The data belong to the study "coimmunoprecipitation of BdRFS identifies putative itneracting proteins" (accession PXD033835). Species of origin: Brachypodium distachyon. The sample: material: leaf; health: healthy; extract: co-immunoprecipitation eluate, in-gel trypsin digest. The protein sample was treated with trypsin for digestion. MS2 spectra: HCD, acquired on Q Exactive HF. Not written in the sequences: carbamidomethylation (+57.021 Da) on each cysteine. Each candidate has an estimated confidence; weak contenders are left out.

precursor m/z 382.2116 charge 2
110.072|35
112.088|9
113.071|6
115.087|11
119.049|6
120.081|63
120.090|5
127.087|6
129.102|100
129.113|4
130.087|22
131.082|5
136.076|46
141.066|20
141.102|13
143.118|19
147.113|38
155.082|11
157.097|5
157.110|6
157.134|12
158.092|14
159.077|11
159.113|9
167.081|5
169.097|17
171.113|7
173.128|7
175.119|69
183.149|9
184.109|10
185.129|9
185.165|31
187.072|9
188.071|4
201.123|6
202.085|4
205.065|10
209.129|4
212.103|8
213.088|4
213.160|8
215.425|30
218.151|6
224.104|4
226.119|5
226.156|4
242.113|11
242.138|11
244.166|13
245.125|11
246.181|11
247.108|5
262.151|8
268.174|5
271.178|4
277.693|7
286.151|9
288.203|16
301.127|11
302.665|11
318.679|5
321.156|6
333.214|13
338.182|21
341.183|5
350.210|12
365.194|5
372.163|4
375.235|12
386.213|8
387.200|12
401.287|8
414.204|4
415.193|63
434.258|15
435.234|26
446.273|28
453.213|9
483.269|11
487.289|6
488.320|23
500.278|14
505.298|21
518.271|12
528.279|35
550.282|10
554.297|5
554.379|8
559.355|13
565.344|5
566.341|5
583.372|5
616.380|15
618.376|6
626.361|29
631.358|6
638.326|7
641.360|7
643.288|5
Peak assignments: 175.12 (y1), 288.20 (y2), 401.29 (y3), 488.32 (y4), 559.36 (y5), 616.38 (y6), 205.07 (b2), 157.11 (y1-H2O), 158.09 (y1-NH3), 271.18 (y2-NH3), 141.07 (b2-CH4SO), 212.10 (b3-CH4SO), 350.21 (precursor-CH4SO^2+), 112.09 (immonium R-NH3), 129.11 (immonium R)
Best candidate: M[Oxidation]GASLLR - likely, 70%; M[Oxidation]GASILR - unlikely, 15%